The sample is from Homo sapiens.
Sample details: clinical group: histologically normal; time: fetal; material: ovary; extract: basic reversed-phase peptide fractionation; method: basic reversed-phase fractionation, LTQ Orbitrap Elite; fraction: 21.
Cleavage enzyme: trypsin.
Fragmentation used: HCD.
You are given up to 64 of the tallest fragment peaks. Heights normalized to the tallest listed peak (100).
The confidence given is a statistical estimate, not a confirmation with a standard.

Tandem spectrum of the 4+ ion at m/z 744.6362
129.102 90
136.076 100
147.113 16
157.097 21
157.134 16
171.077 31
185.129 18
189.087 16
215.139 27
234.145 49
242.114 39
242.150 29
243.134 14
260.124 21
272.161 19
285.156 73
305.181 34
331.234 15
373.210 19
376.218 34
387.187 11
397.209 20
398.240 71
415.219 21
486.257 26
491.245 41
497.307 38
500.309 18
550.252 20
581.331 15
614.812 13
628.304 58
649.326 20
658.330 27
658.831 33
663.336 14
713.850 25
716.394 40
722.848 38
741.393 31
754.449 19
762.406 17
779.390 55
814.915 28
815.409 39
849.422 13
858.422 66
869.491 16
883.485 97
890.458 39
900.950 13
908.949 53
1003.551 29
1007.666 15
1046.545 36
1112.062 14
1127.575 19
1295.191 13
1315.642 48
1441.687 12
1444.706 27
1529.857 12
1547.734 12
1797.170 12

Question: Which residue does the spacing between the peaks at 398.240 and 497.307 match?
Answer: The difference is 99.067, which corresponds to valine (V), residue mass 99.068.

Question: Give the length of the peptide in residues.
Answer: Its length is 26 residues.

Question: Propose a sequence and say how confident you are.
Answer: [Carbamyl]-LQLVKEEYITSALESTEEKLHDAASK (confident)

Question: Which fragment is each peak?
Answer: 147.11 is y1 +K, 234.15 is y2 +S, 305.18 is y3 +A, 376.22 is y4 +A, 491.25 is y5 +D, 628.30 is y6 +H, 741.39 is y7 +L, 869.49 is y8 +K, 1127.58 is y10 +EE, 614.81 is y11++ +T, 1315.64 is y12 +S, 658.33 is y12++, 1444.71 is y13 +E, 722.85 is y13++, 779.39 is y14++ +L, 814.92 is y15++ +A, 858.42 is y16++ +S, 908.95 is y17++ +T, 157.10 is b1 +[Carbamyl]-L, 285.16 is b2 +Q, 398.24 is b3 +L, 497.31 is b4 +V, 754.45 is b6 +KE, 883.49 is b7 +E, 1046.55 is b8 +Y, 649.33 is y12-H2O++, 713.85 is y13-H2O++, 849.42 is y16-H2O++, 129.10 is a1, 157.13 is AL-CO internal, 171.08 is TS-H2O internal, 185.13 is AL internal, 189.09 is TS internal, 215.14 is IT internal, 242.11 is TSA-H2O internal, 242.15 is QL internal, 243.13 is LE internal, 260.12 is TSA internal, 272.16 is SAL internal, 373.21 is ITSA internal, 387.19 is KEE internal, 486.26 is VKEE internal, 550.25 is KEEY internal, 136.08 is Y immonium, 658.83 is y12++ isotope